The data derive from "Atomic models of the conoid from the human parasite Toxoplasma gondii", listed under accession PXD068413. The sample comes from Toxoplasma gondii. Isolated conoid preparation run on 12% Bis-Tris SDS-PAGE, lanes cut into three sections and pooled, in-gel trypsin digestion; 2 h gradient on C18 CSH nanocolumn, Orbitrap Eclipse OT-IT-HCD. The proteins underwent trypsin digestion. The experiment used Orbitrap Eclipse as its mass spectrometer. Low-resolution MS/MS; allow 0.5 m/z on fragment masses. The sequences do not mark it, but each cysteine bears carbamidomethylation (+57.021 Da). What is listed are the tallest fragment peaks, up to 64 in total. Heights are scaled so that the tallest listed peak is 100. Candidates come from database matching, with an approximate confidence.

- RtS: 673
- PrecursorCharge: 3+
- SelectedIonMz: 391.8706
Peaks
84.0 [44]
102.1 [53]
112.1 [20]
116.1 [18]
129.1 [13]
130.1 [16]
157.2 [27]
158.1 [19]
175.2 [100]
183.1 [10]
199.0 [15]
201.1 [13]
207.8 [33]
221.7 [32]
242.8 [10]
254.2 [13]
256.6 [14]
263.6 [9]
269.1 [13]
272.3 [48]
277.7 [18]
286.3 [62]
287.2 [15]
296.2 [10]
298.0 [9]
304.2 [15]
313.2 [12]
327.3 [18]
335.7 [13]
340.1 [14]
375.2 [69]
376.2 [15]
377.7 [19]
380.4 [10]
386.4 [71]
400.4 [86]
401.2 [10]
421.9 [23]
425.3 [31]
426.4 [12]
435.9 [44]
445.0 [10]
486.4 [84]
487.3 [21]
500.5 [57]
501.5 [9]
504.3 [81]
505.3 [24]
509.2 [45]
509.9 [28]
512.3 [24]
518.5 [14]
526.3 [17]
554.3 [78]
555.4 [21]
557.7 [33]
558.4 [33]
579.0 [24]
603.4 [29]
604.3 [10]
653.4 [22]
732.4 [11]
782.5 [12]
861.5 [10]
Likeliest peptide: RREEVEAER 99%
Chemical formula: C46H80N18O18; Calculated mass: 1172.5898 Da; Mass error: +0.1 ppm; Explained intensity: 43%; Backbone bonds with an ion: 8 of 8; Source protein: Gliding-associated protein GAP70 (GAP70, S8F2K4); Organism: Toxoplasma gondii; Observed mass: 1172.590 Da; Order taken from the database: none
Peak identities: {"129.1": "a1", "157.2": "b2(2+) or y1-H2O", "175.2": "y1", "221.7": "b3(2+)", "286.3": "b4(2+)", "296.2": "b2-NH3", "304.2": "y2", "313.2": "b2", "335.7": "b5(2+)", "340.1": "y8(3+)", "375.2": "y3", "376.2": "y3 M+1", "400.4": "b6(2+)", "435.9": "b7(2+)", "500.5": "b8(2+)", "504.3": "y4", "505.3": "y4 M+1", "509.2": "y8(2+)", "603.4": "y5", "604.3": "y5 M+1", "732.4": "y6", "861.5": "y7"}